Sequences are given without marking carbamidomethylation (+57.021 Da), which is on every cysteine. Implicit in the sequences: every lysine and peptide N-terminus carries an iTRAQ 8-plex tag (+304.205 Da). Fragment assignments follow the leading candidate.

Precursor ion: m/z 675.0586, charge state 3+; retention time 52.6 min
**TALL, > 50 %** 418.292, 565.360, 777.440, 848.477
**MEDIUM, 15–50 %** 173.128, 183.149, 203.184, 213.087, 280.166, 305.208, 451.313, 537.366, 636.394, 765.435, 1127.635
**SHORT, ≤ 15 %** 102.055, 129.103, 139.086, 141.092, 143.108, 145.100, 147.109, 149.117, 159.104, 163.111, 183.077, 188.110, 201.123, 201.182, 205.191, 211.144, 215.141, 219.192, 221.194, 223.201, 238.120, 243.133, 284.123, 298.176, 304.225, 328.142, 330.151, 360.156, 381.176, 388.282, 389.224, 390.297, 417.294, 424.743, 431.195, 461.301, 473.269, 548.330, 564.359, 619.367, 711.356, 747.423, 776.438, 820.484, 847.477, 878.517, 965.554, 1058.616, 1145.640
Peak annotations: 451.313 y1 | 636.394 y3 | 765.435 y4 | 878.517 y5 | 965.554 y6 | 418.292 b1 | 565.360 b2 | 777.440 b4 | 848.477 b5 | 1058.616 b7 | 1145.640 b8 | 548.330 y2-NH3 | 619.367 y3-NH3 | 747.423 y4-H2O | 1127.635 b8-H2O | 390.297 a1 | 537.366 a2 | 820.484 a5 | 173.128 LS-CO internal | 183.149 PL-CO internal | 201.123 LS internal | 211.144 PL internal | 213.087 PD internal | 243.133 LE internal | 280.166 PLS-H2O internal | 284.123 PDA internal | 298.176 PLS internal | 381.176 PDAP internal | 102.055 imm. E | 305.208 whole tag
Leading candidate: LFPDAPLSLEANK (0.99)
Modified residues: only the fixed ones; Calculated monoisotopic mass: 2022.1611 Da; Share of listed intensity explained: 77%; Bond coverage: 9 of 12; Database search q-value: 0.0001; Measured neutral mass: 2022.154 Da

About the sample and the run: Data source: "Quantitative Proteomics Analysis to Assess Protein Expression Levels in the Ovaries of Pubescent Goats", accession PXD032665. The sample was obtained from Capra hircus. Recorded for this sample: strain: Anhui white goat; material: ovary; itraq mix: prepubertal and pubertal ovaries. The digest was prepared with trypsin. The mass spectrometer used for acquisition was Q Exactive HF.